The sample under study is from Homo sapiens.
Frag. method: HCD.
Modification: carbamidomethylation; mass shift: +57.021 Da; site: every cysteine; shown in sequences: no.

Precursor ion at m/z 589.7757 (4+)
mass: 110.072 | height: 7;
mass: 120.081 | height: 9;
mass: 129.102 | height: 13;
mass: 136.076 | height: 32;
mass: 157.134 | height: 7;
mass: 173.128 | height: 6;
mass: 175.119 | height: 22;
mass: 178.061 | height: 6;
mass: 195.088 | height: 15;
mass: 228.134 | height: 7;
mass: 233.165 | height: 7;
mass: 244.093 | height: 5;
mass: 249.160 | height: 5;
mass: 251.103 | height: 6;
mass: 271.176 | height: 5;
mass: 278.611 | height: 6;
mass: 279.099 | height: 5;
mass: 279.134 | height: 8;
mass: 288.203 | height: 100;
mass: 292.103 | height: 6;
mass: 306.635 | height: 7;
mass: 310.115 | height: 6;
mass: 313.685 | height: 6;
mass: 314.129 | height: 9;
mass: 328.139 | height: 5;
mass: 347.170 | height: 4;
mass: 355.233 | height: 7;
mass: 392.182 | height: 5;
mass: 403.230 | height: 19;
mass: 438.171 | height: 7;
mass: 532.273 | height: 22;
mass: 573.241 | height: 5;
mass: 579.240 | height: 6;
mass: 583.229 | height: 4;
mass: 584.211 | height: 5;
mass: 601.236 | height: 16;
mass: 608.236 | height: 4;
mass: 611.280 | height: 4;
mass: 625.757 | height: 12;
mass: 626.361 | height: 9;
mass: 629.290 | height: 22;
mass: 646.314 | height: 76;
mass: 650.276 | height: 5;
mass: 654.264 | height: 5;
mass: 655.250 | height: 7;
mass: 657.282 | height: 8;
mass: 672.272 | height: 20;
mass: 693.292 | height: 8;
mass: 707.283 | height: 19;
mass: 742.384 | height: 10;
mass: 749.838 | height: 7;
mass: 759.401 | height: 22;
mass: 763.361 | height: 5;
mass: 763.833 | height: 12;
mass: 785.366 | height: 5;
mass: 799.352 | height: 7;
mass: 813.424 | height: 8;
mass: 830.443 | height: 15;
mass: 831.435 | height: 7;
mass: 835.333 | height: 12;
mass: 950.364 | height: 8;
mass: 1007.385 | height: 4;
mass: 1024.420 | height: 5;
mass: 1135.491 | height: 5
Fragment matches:
175.119 y1 +R
288.203 y2 +L
403.230 y3 +D
532.273 y4 +E
646.314 y5 +N
759.401 y6 +L
830.443 y7 +A
195.088 b2 +GH
310.115 b3 +D
438.171 b4 +Q
601.236 b5 +Y
672.272 b6 +A
835.333 b7 +Y
950.364 b8 +D
1007.385 b9 +G
1135.491 b10 +K
625.757 b11^2+ +D
707.283 b12^2+ +Y
763.833 b13^2+ +I
799.352 b14^2+ +A
271.176 y2-NH3
629.290 y5-NH3
292.103 b3-H2O
583.229 b5-H2O
584.211 b5-NH3
654.264 b6-H2O
655.250 b6-NH3
573.241 a5
228.134 internal-LN
244.093 internal-DQ
251.103 internal-YD-CO
279.099 internal-YD
392.182 internal-DYI
110.072 immonium H
136.076 immonium Y
First choice: GHDQYAYDGKDYIALNEDLR [moderate, 80%]; else GHN(+0.98)QYAYDGKDYIALNEDLR [very weak, 10%]